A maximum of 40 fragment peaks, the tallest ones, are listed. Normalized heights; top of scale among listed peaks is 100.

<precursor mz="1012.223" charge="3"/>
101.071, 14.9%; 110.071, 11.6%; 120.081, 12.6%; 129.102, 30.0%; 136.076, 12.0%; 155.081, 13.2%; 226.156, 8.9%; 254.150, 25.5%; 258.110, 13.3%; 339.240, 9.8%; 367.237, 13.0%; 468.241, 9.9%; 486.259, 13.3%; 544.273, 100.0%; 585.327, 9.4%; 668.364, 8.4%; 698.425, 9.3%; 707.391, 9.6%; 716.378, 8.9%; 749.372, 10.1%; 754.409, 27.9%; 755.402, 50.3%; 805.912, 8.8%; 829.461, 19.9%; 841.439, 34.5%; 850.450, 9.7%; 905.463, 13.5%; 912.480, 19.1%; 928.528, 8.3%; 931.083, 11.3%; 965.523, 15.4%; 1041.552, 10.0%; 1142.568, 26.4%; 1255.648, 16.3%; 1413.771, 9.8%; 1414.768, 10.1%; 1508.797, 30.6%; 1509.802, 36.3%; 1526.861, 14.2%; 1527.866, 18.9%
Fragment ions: y6+ at 544.273 | y8+ at 754.409 | y9+ at 841.439 | y10+ at 912.480 | y12+ at 1142.568 | y13+ at 1255.648 | y16+ at 1508.797 | b5+ at 486.259 | b6+ at 585.327 | b13+ at 1413.771 | b13++ at 707.391 | b14+ at 1526.861 | b5-H2O+ at 468.241 | a2+ at 129.102 | int(PG) at 155.081 | int(PGV) at 254.150 | int(IPGV) at 367.237 | imm Q at 101.071 | b13+ 13C at 1414.768 | y16+ 13C at 1509.802 | b14+ 13C at 1527.866
Peptide call: VGETVVIKITNMQIPGVITEASPIPGADGK
ID confidence: 90%
Modified residues: none
Molecular formula: C134H228N34O43S
Explained intensity: 66%
Backbone bonds with an ion: 10 of 29
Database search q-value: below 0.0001
Protein: HlyD family efflux transporter periplasmic adaptor subunit (Amuc_0694, B2UPZ6)
Order not fixed by the main ion series: V1-V5, I7-Q13, P15-V17, T19-E20, P23-I24, P25-K30

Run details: Sample from Akkermansia muciniphila ATCC BAA-835. Sample conditions: strain: MucT (ATCC BAA-835); material: cells; medium: basal medium; treatment: vehicle control; time: 21 h. Proteolytic enzyme: trypsin. Instrument: Orbitrap Exploris 480; fragmentation: HCD.